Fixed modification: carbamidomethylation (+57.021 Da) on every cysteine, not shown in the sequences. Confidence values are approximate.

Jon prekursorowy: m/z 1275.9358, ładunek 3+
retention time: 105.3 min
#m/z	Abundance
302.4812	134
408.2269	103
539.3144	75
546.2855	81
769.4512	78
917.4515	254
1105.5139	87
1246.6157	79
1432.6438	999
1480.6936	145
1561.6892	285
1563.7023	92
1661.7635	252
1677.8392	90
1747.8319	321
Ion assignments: 546.2855 is y4; 917.4515 is b8; 1105.5139 is y9; 1246.6157 is b11; 1432.6438 is y12; 1480.6936 is b13; 1561.6892 is y13; 1747.8319 is b16
Peptide matches:
#1 LIDYGFHAPTMSFPVAGTLM(+15.99)VEPTESEDLDEIER 0.55
Measured neutral mass: 3824.786 Da

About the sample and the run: The specimen is from Microbacterium sp. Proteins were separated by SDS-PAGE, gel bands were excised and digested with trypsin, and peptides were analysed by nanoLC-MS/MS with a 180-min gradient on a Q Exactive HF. The digestion used trypsin. For these measurements the instrument was Q Exactive HF.